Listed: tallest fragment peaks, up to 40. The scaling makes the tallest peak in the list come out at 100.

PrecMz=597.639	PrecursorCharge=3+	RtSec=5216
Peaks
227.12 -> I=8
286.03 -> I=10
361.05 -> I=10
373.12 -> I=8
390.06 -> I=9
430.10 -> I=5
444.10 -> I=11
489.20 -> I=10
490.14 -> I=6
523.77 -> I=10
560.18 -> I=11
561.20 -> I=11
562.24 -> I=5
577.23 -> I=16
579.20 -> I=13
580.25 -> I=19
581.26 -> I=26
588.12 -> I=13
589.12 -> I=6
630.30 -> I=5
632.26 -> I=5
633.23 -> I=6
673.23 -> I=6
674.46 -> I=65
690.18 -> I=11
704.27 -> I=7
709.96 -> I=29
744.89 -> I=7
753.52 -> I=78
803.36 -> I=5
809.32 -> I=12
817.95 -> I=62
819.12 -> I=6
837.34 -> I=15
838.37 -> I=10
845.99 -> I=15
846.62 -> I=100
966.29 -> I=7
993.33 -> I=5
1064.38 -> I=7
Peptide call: VGESAWDNNKITDTLK (99%)
Molecular formula: C77H123N21O28
Calculated mass: 1789.8846 Da
Matched intensity: 73%
Bonds covered: 11 of 15
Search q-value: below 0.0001
Interpreted peaks: 286.03 b3, 361.05 y3, 373.12 b4, 430.10 b8^2, 444.10 b5, 523.77 y9^2, 560.18 y5-17, 577.23 y5, 581.26 y10^2, 630.30 b6, 673.23 y6-17, 674.46 y11^2, 690.18 y6, 709.96 y12^2, 753.52 y13^2, 809.32 y14-17^2 or y14-18^2, 817.95 y14^2, 837.34 y15-18^2, 846.62 y15^2

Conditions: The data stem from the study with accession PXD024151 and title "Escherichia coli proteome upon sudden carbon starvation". Source organism: Escherichia coli. The study compares the proteome of Escherichia coli in exponential growth in LB with cells that were suddenly shifted to carbon-free M9 salts for 4 hours. Each condition has two biological replicates, analysed label-free. Cells lysed in urea/SDS with bead beating, reduced, alkylated, S-trap trypsin digestion, C18 desalting; nano reversed-phase C18 LC, 150 min gradient, LTQ Orbitrap Elite data-dependent top-20 CID. Experimental condition: material: cells. Digestion protease: trypsin. MS instrument: LTQ Orbitrap Elite | fragmentation: CID. Expect fragment mass errors of up to 0.5 m/z.